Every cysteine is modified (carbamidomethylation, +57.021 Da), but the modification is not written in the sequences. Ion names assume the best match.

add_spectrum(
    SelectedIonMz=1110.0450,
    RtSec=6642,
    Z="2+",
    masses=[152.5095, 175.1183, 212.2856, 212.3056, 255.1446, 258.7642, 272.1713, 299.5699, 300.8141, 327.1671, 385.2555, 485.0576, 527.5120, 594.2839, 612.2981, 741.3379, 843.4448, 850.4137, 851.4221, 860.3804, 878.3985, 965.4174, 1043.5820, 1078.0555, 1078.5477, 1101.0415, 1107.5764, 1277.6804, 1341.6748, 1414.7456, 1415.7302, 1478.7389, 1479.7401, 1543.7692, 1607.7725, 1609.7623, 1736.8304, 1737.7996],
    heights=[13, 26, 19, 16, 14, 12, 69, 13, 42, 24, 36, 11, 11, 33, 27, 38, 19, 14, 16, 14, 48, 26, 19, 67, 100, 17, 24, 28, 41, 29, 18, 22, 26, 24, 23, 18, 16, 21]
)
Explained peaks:
y2 272.1713
b8 878.3985
y11 1341.6748
b7 741.3379
y3 385.2555
b6-H2O 594.2839
y12-CH4SO 1414.7456
y11-CH4SO 1277.6804
b6 612.2981
y1 175.1183
y12 isotope 1479.7401
b9 965.4174
y9 1107.5764
y13 1607.7725
y12 1478.7389
y9-CH4SO 1043.5820
precursor-H2O 2+ 1101.0415
y14 1736.8304
y2-NH3 255.1446
b8-H2O 860.3804
Proposed sequence: (-17.03)-QSGVKEEHSFTVM(+15.99)EFVLPR, 0.99
Molecular formula: C99H151N25O31S | Calculated mass: 2218.0729 Da | Precursor error: +1.2 ppm | Intensity explained: 56% | Bonds covered: 9 of 18 | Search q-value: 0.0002 | Observed mass: 2218.075 Da

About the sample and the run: Organism of origin: Rattus norvegicus. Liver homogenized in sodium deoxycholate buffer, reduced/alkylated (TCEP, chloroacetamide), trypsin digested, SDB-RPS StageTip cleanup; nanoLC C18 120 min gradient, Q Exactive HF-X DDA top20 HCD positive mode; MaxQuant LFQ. Digestion was done with trypsin. Fragmentation technique: HCD.